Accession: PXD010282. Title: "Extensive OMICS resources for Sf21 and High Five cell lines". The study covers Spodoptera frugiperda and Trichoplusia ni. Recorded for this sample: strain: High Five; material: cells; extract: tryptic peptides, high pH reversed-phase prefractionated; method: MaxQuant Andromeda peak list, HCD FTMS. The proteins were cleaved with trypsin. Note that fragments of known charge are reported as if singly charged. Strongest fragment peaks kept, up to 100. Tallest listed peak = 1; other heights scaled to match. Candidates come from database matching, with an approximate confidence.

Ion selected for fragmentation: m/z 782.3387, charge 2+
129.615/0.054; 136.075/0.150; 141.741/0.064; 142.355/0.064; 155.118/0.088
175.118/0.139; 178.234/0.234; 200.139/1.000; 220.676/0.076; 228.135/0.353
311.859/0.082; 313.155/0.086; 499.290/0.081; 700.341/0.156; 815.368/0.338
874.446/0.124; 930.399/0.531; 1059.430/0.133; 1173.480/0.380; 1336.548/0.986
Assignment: NIYNEN[+0.9840]DFNTYR [near certain]
Modified residues: deamidation on N6
Calculated monoisotopic mass: 1562.6638 Da
Precursor mass error: -0.6 ppm
Share of listed intensity explained: 81%
Cleavages seen: 7 of 11
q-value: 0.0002
Protein match: 2-oxoglutarate and iron-dependent oxygenase domain-containing protein 3-like (LOC113503408, A0A7E5WLD3)
Species: Trichoplusia ni
Precursor neutral mass: 1562.663 Da
Order not shown by the fragments: N1-I2, F8-Y11
Peak assignments: [(175.12, "y1"), (700.34, "y5"), (815.37, "y6"), (930.40, "y7"), (1059.43, "y8"), (1173.48, "y9"), (1336.55, "y10"), (228.14, "b2"), (200.14, "a2"), (136.08, "Imm-Y")]